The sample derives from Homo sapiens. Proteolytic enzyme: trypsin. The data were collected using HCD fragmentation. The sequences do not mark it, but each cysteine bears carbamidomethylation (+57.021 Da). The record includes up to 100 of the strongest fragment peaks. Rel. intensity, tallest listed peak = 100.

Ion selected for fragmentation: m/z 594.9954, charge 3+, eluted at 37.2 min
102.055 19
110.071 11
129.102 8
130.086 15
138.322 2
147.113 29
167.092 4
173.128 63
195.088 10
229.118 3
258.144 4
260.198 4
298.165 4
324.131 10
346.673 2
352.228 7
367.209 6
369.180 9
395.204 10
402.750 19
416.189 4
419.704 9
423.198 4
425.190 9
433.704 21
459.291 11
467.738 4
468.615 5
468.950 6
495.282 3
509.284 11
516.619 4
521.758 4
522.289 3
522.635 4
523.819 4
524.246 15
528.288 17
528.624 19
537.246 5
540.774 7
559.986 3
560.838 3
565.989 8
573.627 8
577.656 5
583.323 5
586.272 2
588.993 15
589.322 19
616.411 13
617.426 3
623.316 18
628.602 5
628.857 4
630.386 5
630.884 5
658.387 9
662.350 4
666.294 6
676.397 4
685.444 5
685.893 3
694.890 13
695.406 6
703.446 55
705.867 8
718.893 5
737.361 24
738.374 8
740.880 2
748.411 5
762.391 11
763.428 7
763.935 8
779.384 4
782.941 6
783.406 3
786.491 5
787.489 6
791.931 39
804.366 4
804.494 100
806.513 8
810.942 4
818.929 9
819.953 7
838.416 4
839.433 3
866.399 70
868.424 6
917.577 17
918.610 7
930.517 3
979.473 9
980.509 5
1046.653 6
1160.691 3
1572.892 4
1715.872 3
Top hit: SLGHEVNELTSSRLLK, probability 0.99
Elemental formula: C76H131N23O26
Calculated mass: 1781.9636 Da
Precursor error: +0.5 ppm
Share of listed intensity explained: 76%
Bond coverage: 12 of 15
From protein: Girdin (CCDC88A, Q3V6T2)
Protein positions: 449-464
Measured neutral mass: 1781.964 Da
Order not shown by the fragments: S1-L2, S12-L14
Explained peaks: 804.49 (y7+), 866.40 (b8+), 173.13 (a2+), 703.45 (y6+), 791.93 (y14++), 147.11 (y1+), 737.36 (b7+), 433.70 (b8++), 589.32 (p-NH3+++), 102.06 (imm E), 528.62 (y14+++ iso1), 402.75 (y7++), 623.32 (b6+), 528.29 (y14+++), 917.58 (y8+), 524.25 (b5+), 130.09 (y1-NH3+), 588.99 (p-H2O+++), 616.41 (y5+), 694.89 (y12++), 762.39 (b14++), 509.28 (y13+++), 459.29 (y8++), 110.07 (imm H), 395.20 (b4+), 195.09 (GH internal), 324.13 (GHE internal), 818.93 (b15++), 425.19 (b8-NH3++), 369.18 (b7++), 979.47 (b9+), 763.94 (y13++ iso1), 129.10 (y1-H2O+), 763.43 (y13++), 352.23 (y6++), 540.77 (b10++), 367.21 (a4+), 685.44 (y6-H2O+), 786.49 (y7-H2O+), 167.09 (GH-CO internal), 423.20 (GHEV internal), 523.82 (y9++), 258.14 (b3+), 260.20 (y2+), 685.89 (y12-H2O++), 229.12 (EV internal), 783.41 (y14-NH3++)